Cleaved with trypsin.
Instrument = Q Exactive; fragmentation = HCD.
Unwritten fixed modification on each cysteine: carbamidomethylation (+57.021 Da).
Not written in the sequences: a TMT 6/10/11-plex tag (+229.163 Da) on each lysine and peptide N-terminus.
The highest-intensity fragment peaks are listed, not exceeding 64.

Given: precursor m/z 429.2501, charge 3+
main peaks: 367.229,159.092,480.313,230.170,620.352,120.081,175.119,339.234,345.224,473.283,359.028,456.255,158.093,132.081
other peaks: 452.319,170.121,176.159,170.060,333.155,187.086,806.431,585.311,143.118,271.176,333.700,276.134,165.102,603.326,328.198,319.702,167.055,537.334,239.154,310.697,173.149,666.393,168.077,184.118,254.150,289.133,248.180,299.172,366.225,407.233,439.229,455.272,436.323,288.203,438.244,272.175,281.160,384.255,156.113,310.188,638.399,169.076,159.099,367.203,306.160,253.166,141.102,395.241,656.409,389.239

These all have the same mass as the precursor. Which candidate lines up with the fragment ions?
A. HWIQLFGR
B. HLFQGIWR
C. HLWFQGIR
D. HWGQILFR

C, sequence HLWFQGIR.

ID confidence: 99%
Fragment matches: [(120.081, "F immonium"), (158.093, "y1-NH3"), (159.092, "W immonium"), (175.119, "y1"), (184.118, "b1++"), (230.170, "whole tag"), (271.176, "y2-NH3"), (276.134, "internal-FQ"), (288.203, "y2"), (299.172, "internal-QGI"), (328.198, "y3-NH3"), (333.155, "internal-FQG"), (333.700, "b3++"), (339.234, "a1"), (345.224, "y3"), (367.229, "b1"), (407.233, "b4++"), (452.319, "a2"), (455.272, "y4-H2O"), (456.255, "y4-NH3"), (473.283, "y4"), (480.313, "b2"), (603.326, "y5-NH3"), (620.352, "y5"), (638.399, "a3"), (666.393, "b3"), (806.431, "y6")]